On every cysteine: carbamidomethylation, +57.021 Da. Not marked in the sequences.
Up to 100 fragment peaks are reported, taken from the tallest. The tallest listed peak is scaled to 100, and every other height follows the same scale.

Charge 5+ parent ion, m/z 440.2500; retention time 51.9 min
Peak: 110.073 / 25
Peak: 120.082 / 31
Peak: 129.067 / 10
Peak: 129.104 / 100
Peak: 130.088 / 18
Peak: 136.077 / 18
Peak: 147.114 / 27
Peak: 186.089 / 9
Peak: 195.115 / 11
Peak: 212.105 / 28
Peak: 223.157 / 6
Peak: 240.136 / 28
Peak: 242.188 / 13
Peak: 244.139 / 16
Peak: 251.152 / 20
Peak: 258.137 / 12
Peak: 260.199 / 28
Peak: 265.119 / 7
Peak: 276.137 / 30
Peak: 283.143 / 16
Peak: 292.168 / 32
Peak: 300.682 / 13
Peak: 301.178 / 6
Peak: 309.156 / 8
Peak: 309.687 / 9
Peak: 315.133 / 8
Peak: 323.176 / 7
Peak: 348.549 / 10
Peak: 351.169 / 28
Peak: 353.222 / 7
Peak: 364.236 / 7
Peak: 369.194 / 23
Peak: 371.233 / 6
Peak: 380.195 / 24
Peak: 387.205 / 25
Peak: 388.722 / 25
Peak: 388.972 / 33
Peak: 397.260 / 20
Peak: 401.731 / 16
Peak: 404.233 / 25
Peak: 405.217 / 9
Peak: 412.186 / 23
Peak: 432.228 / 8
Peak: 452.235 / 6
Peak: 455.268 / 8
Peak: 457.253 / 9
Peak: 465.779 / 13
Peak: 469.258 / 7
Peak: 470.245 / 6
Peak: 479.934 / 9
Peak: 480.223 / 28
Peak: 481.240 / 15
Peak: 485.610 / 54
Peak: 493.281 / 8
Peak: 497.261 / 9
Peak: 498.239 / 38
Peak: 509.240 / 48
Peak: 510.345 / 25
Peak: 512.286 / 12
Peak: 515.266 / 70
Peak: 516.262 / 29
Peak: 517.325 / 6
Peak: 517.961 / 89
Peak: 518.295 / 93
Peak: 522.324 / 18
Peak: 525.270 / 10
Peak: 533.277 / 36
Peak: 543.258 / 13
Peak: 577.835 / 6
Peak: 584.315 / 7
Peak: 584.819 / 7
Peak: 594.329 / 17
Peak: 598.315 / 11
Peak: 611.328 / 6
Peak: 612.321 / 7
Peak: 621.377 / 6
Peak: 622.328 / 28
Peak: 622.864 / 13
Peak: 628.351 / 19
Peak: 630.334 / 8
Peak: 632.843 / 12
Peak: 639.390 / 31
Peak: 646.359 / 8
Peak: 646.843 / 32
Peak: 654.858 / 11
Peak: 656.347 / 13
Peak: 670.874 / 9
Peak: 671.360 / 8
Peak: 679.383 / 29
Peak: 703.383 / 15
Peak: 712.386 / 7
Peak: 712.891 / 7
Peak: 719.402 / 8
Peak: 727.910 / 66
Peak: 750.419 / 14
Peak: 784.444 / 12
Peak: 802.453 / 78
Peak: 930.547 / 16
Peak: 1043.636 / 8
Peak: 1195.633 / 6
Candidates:
1. EKFQIPPNAELKYELHLK | firm
Modified residues: none
Monoisotopic mass: 2196.1943 Da
Precursor mass error: +8.8 ppm
Bond coverage: 13 of 17
Taxon: Homo sapiens
Observed mass: 2196.214 Da
Order taken from the database: E1-F3, N8-E10
Fragment assignments:
- y(1), 147.114
- y(2), 260.199
- y(3), 397.260
- y(4), 510.345
- y(5), 639.390
- y(6), 802.453
- y(6)^2+, 401.731
- y(7), 930.547
- y(7)^2+, 465.779
- y(8), 1043.636
- y(8)^2+, 522.324
- y(8)^3+, 348.549
- y(11)^2+, 679.383
- y(12)^2+, 727.910
- y(12)^3+, 485.610
- y(13)^3+, 517.961
- b(3), 405.217
- b(4), 533.277
- b(5), 646.359
- y(1)-18, 129.104
- y(1)-17, 130.088
- y(2)-18, 242.188
- y(5)-18, 621.377
- y(6)-18, 784.444
- y(9)-18^2+, 577.835
- y(11)-17^2+, 670.874
- y(12)-17^2+, 719.402
- b(2)-18, 240.136
- b(3)-18, 387.205
- b(4)-18, 515.266
- b(4)-18^2+, 258.137
- b(5)-18, 628.351
- NA internal, 186.089
- PP internal, 195.115
- PN internal, 212.105
- LH-28 internal, 223.157
- LH internal, 251.152
- FQ internal, 276.137
- PNA internal, 283.143
- KY internal, 292.168
- PPN internal, 309.156
- NAE internal, 315.133
- ELK-18 internal, 353.222
- LHL internal, 364.236
- ELK internal, 371.233
- ELH internal, 380.195
- KFQ internal, 404.233
- PNAE internal, 412.186
- ELHL internal, 493.281
- PPNAE internal, 509.240
- PNAEL internal, 525.270
- YELH internal, 543.258
- PPNAEL internal, 622.328
- imm(H), 110.073
- imm(F), 120.082
- imm(Y), 136.077
- y(13)^3+ isotope, 518.295

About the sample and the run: The sample derives from Homo sapiens. The enzyme used for digestion was trypsin. Fragmentation by HCD.